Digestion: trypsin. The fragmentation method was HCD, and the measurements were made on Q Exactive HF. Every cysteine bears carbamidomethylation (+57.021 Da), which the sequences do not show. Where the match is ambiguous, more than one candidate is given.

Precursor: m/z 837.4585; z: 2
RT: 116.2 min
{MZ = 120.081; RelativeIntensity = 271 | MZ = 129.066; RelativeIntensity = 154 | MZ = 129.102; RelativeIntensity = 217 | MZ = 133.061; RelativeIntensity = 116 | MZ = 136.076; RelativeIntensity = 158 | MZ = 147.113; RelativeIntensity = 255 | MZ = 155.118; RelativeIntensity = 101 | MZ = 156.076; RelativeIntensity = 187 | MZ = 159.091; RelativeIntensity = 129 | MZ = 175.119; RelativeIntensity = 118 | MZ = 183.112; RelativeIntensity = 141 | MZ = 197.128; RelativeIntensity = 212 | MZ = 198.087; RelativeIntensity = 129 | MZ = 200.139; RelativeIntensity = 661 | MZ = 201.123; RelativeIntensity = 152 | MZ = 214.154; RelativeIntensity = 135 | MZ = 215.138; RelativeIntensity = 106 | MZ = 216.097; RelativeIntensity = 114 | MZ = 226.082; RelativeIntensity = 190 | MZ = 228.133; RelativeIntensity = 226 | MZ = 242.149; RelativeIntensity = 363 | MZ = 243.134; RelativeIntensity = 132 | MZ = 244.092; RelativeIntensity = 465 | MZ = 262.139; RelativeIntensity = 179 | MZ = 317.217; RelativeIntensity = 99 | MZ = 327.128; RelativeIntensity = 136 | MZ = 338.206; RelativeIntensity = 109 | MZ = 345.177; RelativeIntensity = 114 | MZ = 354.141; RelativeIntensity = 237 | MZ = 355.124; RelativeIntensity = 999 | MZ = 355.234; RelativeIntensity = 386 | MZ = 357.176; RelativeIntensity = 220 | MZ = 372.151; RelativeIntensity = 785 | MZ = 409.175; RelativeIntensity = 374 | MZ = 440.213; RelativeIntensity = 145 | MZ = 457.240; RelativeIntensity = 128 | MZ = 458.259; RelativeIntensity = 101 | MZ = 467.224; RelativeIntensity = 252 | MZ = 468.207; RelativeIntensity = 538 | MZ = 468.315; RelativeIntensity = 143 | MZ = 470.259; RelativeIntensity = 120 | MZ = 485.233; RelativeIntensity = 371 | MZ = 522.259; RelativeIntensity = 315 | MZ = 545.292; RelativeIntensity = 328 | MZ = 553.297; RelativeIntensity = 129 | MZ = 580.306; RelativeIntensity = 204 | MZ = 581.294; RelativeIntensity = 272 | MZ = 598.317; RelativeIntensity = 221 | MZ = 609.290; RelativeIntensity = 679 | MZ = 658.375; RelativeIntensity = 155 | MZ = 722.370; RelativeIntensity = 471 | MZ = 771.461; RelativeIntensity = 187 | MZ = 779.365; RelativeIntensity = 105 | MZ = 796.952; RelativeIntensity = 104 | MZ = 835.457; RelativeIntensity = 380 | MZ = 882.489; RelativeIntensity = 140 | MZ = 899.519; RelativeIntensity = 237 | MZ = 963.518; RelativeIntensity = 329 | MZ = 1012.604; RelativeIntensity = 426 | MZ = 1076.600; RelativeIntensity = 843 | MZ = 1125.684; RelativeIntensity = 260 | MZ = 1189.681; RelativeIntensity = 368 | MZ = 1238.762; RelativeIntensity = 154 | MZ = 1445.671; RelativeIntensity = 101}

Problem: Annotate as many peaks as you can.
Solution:
y1 147.113
y2 262.139
y3 409.175
y4 522.259
y5 609.290
y6 722.370
y7 835.457
y8 963.518
y9 1076.600
y10 1189.681
b2 244.092
b3 372.151
b4 485.233
b5 598.317
y1-H2O 129.102
y3-CH4SO 345.177
y4-CH4SO 458.259
y5-CH4SO 545.292
y6-CH4SO 658.375
y7-CH4SO 771.461
y8-CH4SO 899.519
y9-CH4SO 1012.604
y10-CH4SO 1125.684
y11-CH4SO 1238.762
b2-H2O 226.082
b3-H2O 354.141
b3-NH3 355.124
b4-H2O 467.224
b4-NH3 468.207
b5-H2O 580.306
b5-NH3 581.294
a2 216.097
a4 457.240
internal IS-H2O 183.112
internal IS 201.123
internal QL-CO 214.154
internal QL 242.149
internal QLI 355.234
internal DQL 357.176
internal QLIL 468.315
internal DQLI 470.259

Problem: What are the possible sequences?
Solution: QDQLILQIISLM[Oxidation]DK
Match confidence: 99%

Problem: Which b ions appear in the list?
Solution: b2, b3, b4 and b5.